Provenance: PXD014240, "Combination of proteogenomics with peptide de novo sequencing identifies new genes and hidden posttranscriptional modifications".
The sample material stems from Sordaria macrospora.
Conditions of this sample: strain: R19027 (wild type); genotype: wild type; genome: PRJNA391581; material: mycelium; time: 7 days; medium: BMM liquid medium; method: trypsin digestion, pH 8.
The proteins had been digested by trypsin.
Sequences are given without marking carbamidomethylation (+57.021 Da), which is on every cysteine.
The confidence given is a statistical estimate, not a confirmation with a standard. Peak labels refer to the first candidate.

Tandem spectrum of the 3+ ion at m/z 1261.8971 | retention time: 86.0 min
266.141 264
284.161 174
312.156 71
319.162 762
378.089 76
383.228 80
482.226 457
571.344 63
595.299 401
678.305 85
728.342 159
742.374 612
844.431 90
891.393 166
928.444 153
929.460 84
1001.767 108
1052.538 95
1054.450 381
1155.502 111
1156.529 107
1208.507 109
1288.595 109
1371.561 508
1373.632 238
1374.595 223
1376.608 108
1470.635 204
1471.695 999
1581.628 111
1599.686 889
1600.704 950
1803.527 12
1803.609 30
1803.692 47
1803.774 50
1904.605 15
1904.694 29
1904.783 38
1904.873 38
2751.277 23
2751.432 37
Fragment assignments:
319.16  y3 +N(deam)GK
482.23  y4 +Y
595.30  y5 +L
742.37  y6 +F
928.44  y7 +W
1373.63  y11
728.34  b6
891.39  b7 +Y
1054.45  b8 +Y
1155.50  b9 +T
1371.56  b11 +TD
1470.64  b12 +V
1599.69  b13 +E
678.31  y11-H2O²⁺
383.23  internal-PSVV
Putative IDs:
#1 VEAHYQYYTTDVEPSVVADQDGCDLWFLYN(deam)GK (probable, 85%)
Modified residues: deamidation on N30
Molecular formula: C171H239N39O57S
Bonds covered: 13 of 31
Protein match: UDP-glucose:glycoprotein glucosyltransferase (SMACR_03536, A0A8S9A3Y6)
Location: 117-148
Species: Sordaria macrospora